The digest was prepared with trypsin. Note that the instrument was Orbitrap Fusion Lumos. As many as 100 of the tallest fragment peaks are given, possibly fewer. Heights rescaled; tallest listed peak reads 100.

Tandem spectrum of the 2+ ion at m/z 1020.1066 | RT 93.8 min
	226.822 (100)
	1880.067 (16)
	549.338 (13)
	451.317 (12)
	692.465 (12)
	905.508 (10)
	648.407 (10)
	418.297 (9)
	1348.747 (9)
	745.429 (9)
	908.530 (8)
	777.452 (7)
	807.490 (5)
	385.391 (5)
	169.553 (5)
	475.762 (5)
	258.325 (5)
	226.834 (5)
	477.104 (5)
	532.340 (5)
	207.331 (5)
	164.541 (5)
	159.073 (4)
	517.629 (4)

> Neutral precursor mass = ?
2038.199 Da, calculated as (m/z − 1.00728) × 2.

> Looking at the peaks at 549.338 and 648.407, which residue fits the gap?
Delta = 99.069; match: valine (V) (residue mass 99.068).

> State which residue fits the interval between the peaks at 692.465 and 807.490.
The spacing comes out at 115.025. That corresponds to aspartate (D), residue mass 115.027.

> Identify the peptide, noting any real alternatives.
(+304.21)-LMVEQILTDLQK(+304.21) (near certain)

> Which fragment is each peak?
m/z 418.297: b1
m/z 451.317: y1
m/z 549.338: b2
m/z 648.407: b3
m/z 692.465: y3
m/z 777.452: b4
m/z 807.490: y4
m/z 905.508: b5
m/z 908.530: y5

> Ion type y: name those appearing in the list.
y1, y3, y4 and y5.

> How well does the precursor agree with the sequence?
The deviation from the calculated m/z of 1020.1069 is -0.3 ppm.

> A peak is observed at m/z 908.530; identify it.
m/z 908.530 is labelled y5, which refers to the last 5 residues (TDLQK), charge 1+.

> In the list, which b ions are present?
b1, b2, b3, b4 and b5.